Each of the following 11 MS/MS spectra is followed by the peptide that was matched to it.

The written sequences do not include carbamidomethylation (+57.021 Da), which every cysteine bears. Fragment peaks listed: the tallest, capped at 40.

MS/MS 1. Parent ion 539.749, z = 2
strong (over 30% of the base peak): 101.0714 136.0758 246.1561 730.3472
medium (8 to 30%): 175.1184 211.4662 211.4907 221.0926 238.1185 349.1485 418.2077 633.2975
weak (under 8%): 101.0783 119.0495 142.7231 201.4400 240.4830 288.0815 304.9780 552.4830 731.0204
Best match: YGQPSQGDAR, probability 99%
Elemental formula: C44H67N15O17; Theoretical neutral mass: 1077.4839 Da; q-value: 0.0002; Order not fixed by the main ion series: Y1-G2, S5-Q6, G7-D8
Peaks accounted for: 175.1184 [y1] | 246.1561 [y2] | 418.2077 [y4] | 633.2975 [y6] | 730.3472 [y7] | 221.0926 [b2] | 349.1485 [b3] | 101.0714 [immonium Q] | 136.0758 [immonium Y]

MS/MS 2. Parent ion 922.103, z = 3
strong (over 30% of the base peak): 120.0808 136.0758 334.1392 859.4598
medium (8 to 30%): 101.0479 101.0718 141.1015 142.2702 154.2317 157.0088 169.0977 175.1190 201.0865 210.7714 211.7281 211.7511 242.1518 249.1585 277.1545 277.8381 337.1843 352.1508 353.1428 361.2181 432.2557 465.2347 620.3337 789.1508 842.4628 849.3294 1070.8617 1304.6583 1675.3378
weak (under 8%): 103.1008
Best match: STYIAEPPFFQDFSM(ox)QPAATSASVR, probability 90%
Elemental formula: C124H182N30O40S; Theoretical neutral mass: 2763.2850 Da; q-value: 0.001; From protein: Aconitate hydratase (acnA, Q0K8F1); Location: 638-662; Order not fixed by the main ion series: S1-Y3, A5-Q16, P17-A19, T20-S21, S23-V24
Peaks accounted for: 175.1190 [y1] | 361.2181 [y3] | 432.2557 [y4] | 620.3337 [y6] | 859.4598 [y9] | 352.1508 [b3] | 465.2347 [b4] | 337.1843 [y7-H2O 2+] | 1304.6583 [y13-CH4SO] | 334.1392 [b3-H2O] | 141.1015 [int. PA-CO] | 169.0977 [int. PA] | 201.0865 [int. AE] | 249.1585 [int. YI-CO] | 277.1545 [int. YI] | 101.0718 [immonium Q] | 120.0808 [immonium F] | 136.0758 [immonium Y]

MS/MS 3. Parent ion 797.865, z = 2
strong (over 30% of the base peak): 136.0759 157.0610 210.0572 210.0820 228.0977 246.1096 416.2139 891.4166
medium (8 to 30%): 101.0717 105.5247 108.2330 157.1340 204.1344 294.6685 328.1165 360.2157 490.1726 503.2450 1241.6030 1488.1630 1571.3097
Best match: SSAIDTEPQYSPDGK, probability 90%
Elemental formula: C67H103N17O28; Theoretical neutral mass: 1593.7158 Da; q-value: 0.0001; From protein: Tol-Pal system protein TolB (tolB, Q0K7W5); Location: 310-324; Order not fixed by the main ion series: S1-A3, I4-E7, P8-Y10, P12-D13, G14-K15
Peaks accounted for: 204.1344 [y2] | 416.2139 [y4] | 503.2450 [y5] | 891.4166 [y8] | 246.1096 [b3] | 157.0610 [b2-H2O] | 228.0977 [b3-H2O] | 101.0717 [immonium Q] | 136.0759 [immonium Y]

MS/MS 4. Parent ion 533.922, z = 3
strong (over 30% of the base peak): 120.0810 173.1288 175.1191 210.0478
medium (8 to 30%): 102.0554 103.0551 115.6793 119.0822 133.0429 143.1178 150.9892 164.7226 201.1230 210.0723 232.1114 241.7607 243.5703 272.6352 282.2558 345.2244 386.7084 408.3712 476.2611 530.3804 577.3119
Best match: SLFTCVDAETMAVR, probability 90%
Elemental formula: C67H110N18O23S2; Theoretical neutral mass: 1598.7433 Da; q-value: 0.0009; From protein: Nitrous-oxide reductase (nosZ, Q59105); Location: 230-243; Order not fixed by the main ion series: S1-L2, F3-E9, A12-V13
Peaks accounted for: 175.1191 [y1] | 345.2244 [y3] | 476.2611 [y4] | 577.3119 [y5] | 201.1230 [b2] | 173.1288 [a2] | 102.0554 [immonium E] | 120.0810 [immonium F] | 133.0429 [immonium C(cam)]

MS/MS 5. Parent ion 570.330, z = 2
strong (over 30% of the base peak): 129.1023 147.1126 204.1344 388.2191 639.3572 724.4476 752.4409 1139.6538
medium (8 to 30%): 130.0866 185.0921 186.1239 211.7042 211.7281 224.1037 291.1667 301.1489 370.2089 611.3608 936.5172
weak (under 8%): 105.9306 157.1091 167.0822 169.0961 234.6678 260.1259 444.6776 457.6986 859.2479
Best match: RPGAVSALPSGK, probability 90%
Elemental formula: C49H86N16O15; Theoretical neutral mass: 1138.6459 Da; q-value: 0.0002; From protein: DUF3106 domain-containing protein (H16_A1032, Q0KCU7); Location: 165-176; Order not fixed by the main ion series: R1-A7
Peaks accounted for: 147.1126 [y1] | 204.1344 [y2] | 291.1667 [y3] | 388.2191 [y4] | 639.3572 [b7] | 752.4409 [b8] | 936.5172 [b10] | 129.1023 [y1-H2O] | 130.0866 [y1-NH3] | 186.1239 [y2-H2O] | 370.2089 [y4-H2O] | 611.3608 [a7] | 724.4476 [a8] | 1139.6538 [precursor] | 167.0822 [int. PS-H2O] | 185.0921 [int. PS]

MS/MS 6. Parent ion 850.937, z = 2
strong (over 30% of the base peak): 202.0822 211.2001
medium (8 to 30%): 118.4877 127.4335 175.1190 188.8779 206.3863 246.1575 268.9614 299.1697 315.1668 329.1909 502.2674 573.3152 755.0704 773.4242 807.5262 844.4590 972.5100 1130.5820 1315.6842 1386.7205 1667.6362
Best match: SNIANASAQASIAQQAR, probability 99%
Elemental formula: C68H117N25O26; Theoretical neutral mass: 1699.8602 Da; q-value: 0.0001; From protein: MoxR family ATPase (H16_A1118, Q0KCL2); Location: 2-18; Order not fixed by the main ion series: S1-N2, N5-A6, S7-A8, S11-I12
Peaks accounted for: 175.1190 [y1] | 246.1575 [y2] | 502.2674 [y4] | 573.3152 [y5] | 773.4242 [y7] | 844.4590 [y8] | 972.5100 [y9] | 1130.5820 [y11] | 1315.6842 [y13] | 1386.7205 [y14] | 202.0822 [b2] | 315.1668 [b3] | 299.1697 [int. NIA]

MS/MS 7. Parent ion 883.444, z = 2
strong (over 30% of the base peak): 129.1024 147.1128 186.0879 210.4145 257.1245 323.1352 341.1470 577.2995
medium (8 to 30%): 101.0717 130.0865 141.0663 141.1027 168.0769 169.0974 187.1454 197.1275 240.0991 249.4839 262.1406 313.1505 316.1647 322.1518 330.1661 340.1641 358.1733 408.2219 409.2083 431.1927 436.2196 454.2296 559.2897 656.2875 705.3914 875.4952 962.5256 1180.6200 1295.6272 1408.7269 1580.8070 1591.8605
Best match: QGATLDSMSGLKPAFDK, probability 99%
Elemental formula: C76H124N20O26S; Theoretical neutral mass: 1764.8716 Da; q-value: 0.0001; From protein: Acetyl-CoA acetyltransferase (phaA, P14611); Location: 222-238; Order not fixed by the main ion series: Q1-G2, S7-M8, G10-L11, P13-A14
Peaks accounted for: 147.1128 [y1] | 262.1406 [y2] | 409.2083 [y3] | 577.2995 [y5] | 705.3914 [y6] | 875.4952 [y8] | 962.5256 [y9] | 1180.6200 [y11] | 1295.6272 [y12] | 1408.7269 [y13] | 1580.8070 [y15] | 186.0879 [b2] | 257.1245 [b3] | 358.1733 [b4] | 129.1024 [y1-H2O] | 130.0865 [y1-NH3] | 559.2897 [y5-H2O] | 168.0769 [b2-H2O] | 240.0991 [b3-NH3] | 340.1641 [b4-H2O] | 341.1470 [b4-NH3] | 454.2296 [b5-NH3] | 656.2875 [b7-NH3] | 101.0717 [a1] | 141.1027 [int. PA-CO] | 169.0974 [int. PA] | 316.1647 [int. PAF] | 330.1661 [int. TLD] | 431.1927 [int. PAFD]

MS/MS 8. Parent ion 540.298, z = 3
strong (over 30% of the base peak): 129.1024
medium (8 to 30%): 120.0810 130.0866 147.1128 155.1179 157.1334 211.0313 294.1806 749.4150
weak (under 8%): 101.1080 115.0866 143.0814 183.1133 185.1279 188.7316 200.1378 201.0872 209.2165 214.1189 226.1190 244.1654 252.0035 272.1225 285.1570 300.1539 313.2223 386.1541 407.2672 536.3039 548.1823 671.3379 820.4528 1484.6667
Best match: KAIDAGDKAAAAEIFK, probability 99%
Elemental formula: C72H119N19O23; Theoretical neutral mass: 1617.8726 Da; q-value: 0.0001; From protein: Small ribosomal subunit protein bS20 (rpsT, Q0K781); Location: 37-52; Order not fixed by the main ion series: K1-A2, D4-D7
Peaks accounted for: 147.1128 [y1] | 294.1806 [y2] | 407.2672 [y3] | 536.3039 [y4] | 749.4150 [y7] | 820.4528 [y8] | 200.1378 [b2] | 313.2223 [b3] | 671.3379 [b7] | 129.1024 [y1-H2O] | 130.0866 [y1-NH3] | 183.1133 [b2-NH3] | 101.1080 [a1] | 214.1189 [int. AAA] | 272.1225 [int. AAE] | 285.1570 [int. AAAA] | 300.1539 [int. AID] | 120.0810 [immonium F]

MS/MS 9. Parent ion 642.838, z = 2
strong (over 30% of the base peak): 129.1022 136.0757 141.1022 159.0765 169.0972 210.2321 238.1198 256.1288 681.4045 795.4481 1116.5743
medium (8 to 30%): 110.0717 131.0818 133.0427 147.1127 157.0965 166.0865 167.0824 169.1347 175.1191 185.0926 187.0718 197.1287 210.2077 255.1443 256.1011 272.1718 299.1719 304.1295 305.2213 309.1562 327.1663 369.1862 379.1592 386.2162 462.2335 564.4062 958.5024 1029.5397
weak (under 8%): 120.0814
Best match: APSAYNPVVNPR, probability 99%
Elemental formula: C57H89N17O17; Theoretical neutral mass: 1283.6622 Da; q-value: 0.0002; Order not fixed by the main ion series: A1-P2, P7-V9
Peaks accounted for: 175.1191 [y1] | 272.1718 [y2] | 386.2162 [y3] | 681.4045 [y6] | 795.4481 [y7] | 958.5024 [y8] | 1029.5397 [y9] | 1116.5743 [y10] | 169.0972 [b2] | 256.1288 [b3] | 327.1663 [b4] | 255.1443 [y2-NH3] | 369.1862 [y3-NH3] | 238.1198 [b3-H2O] | 309.1562 [b4-H2O] | 141.1022 [a2] | 299.1719 [a4] | 131.0818 [int. SA-CO] | 157.0965 [int. PS-CO] | 159.0765 [int. SA] | 167.0824 [int. PS-H2O] | 169.1347 [int. PV-CO] | 185.0926 [int. PS] | 197.1287 [int. PV] | 136.0757 [immonium Y]

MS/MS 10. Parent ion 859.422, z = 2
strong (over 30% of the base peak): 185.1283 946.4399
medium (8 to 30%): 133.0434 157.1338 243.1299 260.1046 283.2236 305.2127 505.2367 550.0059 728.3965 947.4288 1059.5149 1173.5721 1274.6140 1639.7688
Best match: LAVCTNLPCALSGGER, probability 90%
Elemental formula: C70H120N22O24S2; Theoretical neutral mass: 1716.8287 Da; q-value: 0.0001; From protein: NADH dehydrogenase chain E (nuoE, Q0KCS6); Location: 81-96; Order not fixed by the main ion series: L1-A2, V3-C4, P8-L11, S12-R16
Peaks accounted for: 505.2367 [y5] | 946.4399 [y9] | 1059.5149 [y10] | 1173.5721 [y11] | 1274.6140 [y12] | 185.1283 [b2] | 157.1338 [a2] | 260.1046 [int. VC] | 133.0434 [immonium C(cam)]

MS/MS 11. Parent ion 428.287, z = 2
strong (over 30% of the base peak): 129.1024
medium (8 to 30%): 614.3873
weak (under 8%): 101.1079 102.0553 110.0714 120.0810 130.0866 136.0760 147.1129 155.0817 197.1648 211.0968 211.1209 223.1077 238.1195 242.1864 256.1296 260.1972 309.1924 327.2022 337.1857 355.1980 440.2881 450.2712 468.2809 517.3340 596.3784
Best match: LKPGTVLK, probability 99%
Elemental formula: C40H74N10O10; Theoretical neutral mass: 854.5589 Da; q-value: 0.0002; From protein: Zinc-finger domain-containing protein (H16_A0560, Q0KE62); Location: 54-61; Order not fixed by the main ion series: L1-K2, G4-V6
Peaks accounted for: 147.1129 [y1] | 260.1972 [y2] | 517.3340 [y5] | 614.3873 [y6] | 242.1864 [b2] | 596.3784 [b6] | 129.1024 [y1-H2O] | 130.0866 [y1-NH3] | 101.1079 [immonium K]

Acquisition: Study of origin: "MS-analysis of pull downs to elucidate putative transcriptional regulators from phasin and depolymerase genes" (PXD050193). Organism(s): Cupriavidus necator H16. Protease used: trypsin. These spectra were measured on Q Exactive HF. The peak lists were processed by MaxQuant, which moves fragments of known charge to their 1+ m/z.